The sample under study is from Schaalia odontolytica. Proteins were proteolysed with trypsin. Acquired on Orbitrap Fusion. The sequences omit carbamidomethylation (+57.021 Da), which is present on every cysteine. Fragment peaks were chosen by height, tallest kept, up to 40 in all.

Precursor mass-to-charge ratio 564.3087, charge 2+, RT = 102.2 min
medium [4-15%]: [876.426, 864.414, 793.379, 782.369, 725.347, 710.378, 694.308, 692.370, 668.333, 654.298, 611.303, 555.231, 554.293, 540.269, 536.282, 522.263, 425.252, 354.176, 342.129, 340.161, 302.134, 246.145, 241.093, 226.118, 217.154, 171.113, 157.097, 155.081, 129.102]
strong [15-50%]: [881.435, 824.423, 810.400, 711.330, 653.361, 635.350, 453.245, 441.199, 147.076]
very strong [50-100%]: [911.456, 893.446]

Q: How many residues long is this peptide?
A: Peptide length = 13 residues.

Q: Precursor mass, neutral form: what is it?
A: First m/z − 1.00728, then × 2: 1126.603 Da.

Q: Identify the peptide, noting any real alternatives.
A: GPAGAVTVGNSVV
Confidence: secure

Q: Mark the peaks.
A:
217.154  y2
155.081  b2
226.118  b3
354.176  b5
453.245  b6
554.293  b7
653.361  b8
710.378  b9
824.423  b10
911.456  b11
536.282  b7-H2O
635.350  b8-H2O
692.370  b9-H2O
893.446  b11-H2O
425.252  a6
129.102  internal VG-CO
157.097  internal VG
171.113  internal AV

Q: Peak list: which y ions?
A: y2.

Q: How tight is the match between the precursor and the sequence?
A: m/z calculated: 564.3064. Resulting error: +4.1 ppm.